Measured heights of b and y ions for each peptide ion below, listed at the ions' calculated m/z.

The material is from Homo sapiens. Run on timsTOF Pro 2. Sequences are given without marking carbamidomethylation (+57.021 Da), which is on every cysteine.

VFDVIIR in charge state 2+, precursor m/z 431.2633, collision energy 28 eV
362.171   49 b3
401.287   25 y3
500.355   100 y4
615.382   96 y5
762.451   89 y6

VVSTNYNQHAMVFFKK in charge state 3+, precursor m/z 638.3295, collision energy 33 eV
275.208   37 y2
422.276   11 y3
569.345   35 y4
625.329   58 y10^2
668.413   54 y5
706.861   49 y11^2
763.882   46 y12^2
799.453   34 y6
814.406   43 y13^2
857.922   100 y14^2
870.491   55 y7
906.432   36 b8
907.456   28 y15^2
1007.549   27 y8

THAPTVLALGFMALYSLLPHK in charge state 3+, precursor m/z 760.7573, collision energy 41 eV
239.114   23 b2
284.172   16 y2
304.164   38 b6^2
310.151   38 b3
360.706   50 b7^2
381.224   100 y3
396.224   77 b8^2
429.248   27 y7^2
452.766   26 b9^2
481.277   33 b10^2
494.309   14 y4
508.251   28 b5
521.308   32 y9^2
554.811   32 b11^2
586.828   29 y10^2
607.320   74 b6
607.393   43 y5
620.331   25 b12^2
655.850   28 b13^2
660.363   38 y11^2
694.425   52 y6
712.392   24 b14^2
720.404   48 b7
745.415   22 y13^2
780.934   28 y14^2
791.441   71 b8
837.440   25 b16^2
837.476   19 y15^2
857.488   57 y7
887.010   39 y16^2
904.525   3 b9
961.547   66 b10
970.572   30 y8
986.060   17 y18^2
1021.579   15 y19^2
1041.609   48 y9
1108.615   34 b11
1172.650   14 y10
1239.655   14 b12
1310.693   25 b13
1319.718   15 y11
1376.740   15 y12
1423.777   17 b14

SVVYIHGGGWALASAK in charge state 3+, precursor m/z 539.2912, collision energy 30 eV
305.182   40 y3
376.219   23 y4
489.303   41 y5
527.775   67 y11^2
528.767   23 b10^2
560.340   54 y6
584.317   39 y12^2
656.346   18 b13^2
665.849   21 y13^2
699.382   16 b6
715.383   100 y14^2
764.917   46 y15^2
860.462   8 y9
917.484   33 y10
1054.543   9 y11
1056.526   11 b10
1167.627   9 y12

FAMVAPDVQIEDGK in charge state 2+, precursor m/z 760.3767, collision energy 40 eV
350.153   35 b3
448.204   10 y4
449.222   20 b4
520.259   14 b5
561.288   23 y5
617.312   18 b6
689.346   37 y6
788.415   20 y7
831.407   15 b8
903.442   15 y8
1000.495   100 y9
1071.532   42 y10
1072.550   20 b10
1170.600   14 y11
1301.641   11 y12

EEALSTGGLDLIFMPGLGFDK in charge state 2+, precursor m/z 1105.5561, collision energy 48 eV
330.130   55 b3
409.208   31 y3
443.214   31 b4
579.314   33 y5
631.293   4 b6
636.335   37 y6
688.315   36 b7
733.388   100 y7
745.336   28 b8
858.420   35 b9
864.428   41 y8
1011.497   26 y9
1086.531   16 b11
1124.581   27 y10
1199.615   36 b12
1237.665   19 y11
1477.724   14 b14

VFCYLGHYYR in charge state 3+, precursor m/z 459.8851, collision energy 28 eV
338.182   8 y2
404.709   12 y6^2
486.240   12 y7^2
501.246   14 y3
566.256   26 y8^2
638.305   18 y4
639.790   6 y9^2
695.326   100 y5
808.410   23 y6
971.473   10 y7
1131.504   3 y8

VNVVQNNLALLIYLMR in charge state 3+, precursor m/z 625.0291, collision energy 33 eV
412.255   54 b4
419.243   71 y3
582.307   79 y4
654.357   64 b6
695.391   83 y5
768.400   52 b7
808.475   54 y6
881.484   73 b8
921.559   49 y7
952.521   38 b9
992.596   100 y8
1065.605   40 b10
1105.680   43 y9

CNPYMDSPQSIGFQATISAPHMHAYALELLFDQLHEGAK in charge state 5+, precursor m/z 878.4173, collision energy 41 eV
372.134   44 b3
404.214   52 y4
449.225   43 y8^2
522.759   40 y9^2
535.197   42 b4
541.273   34 y5
579.301   33 y10^2
654.357   27 y6
666.237   36 b5
781.264   78 b6
782.416   18 y7
792.425   61 y14^2
868.296   100 b7
897.442   5 y8
1043.525   21 y18^2
1044.511   30 y9
1093.408   27 b9
1112.054   34 y19^2
1157.595   50 y10
1160.581   25 y20^2
1180.440   44 b10
1196.099   23 y21^2
1239.615   30 y22^2
1270.679   27 y11
1296.157   30 y23^2
1346.681   26 y24^2
1583.843   9 y14

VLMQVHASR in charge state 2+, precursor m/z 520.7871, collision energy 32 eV
333.188   24 y3
470.247   26 y4
472.259   31 b4
569.315   68 y5
571.327   23 b5
697.374   79 y6
708.386   18 b6
828.414   100 y7
941.499   39 y8

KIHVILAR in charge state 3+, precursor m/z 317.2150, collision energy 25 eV
246.156   41 y2
354.729   34 y6^2
359.240   51 y3
379.245   22 b3
472.324   100 y4
478.314   25 b4
571.393   90 y5
708.452   9 y6

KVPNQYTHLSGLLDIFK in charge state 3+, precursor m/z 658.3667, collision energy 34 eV
228.171   19 b2
294.181   22 y2
365.698   36 b6^2
407.265   17 y3
416.222   17 b7^2
484.751   14 b8^2
503.303   27 y9^2
522.292   19 y4
541.293   14 b9^2
567.325   11 b5
571.832   27 y10^2
584.809   32 b10^2
635.376   14 y5
669.862   32 b12^2
748.460   18 y6
767.917   31 y13^2
783.917   50 b14^2
805.482   3 y7
824.938   31 y14^2
831.436   3 b7
840.459   6 b15^2
873.465   100 y15^2
892.514   21 y8
922.999   25 y16^2
968.495   14 b8
1005.598   22 y9
1081.579   11 b9
1142.657   29 y10
1243.704   18 y11
1406.768   10 y12

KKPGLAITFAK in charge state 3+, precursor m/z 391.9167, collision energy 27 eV
257.197   46 b2
365.218   27 y3
459.276   58 y9^2
466.266   100 y4
523.324   31 y10^2
524.355   46 b5
579.350   50 y5
595.393   68 b6
650.387   51 y6
708.477   47 b7
763.471   22 y7
809.524   68 b8
917.545   39 y9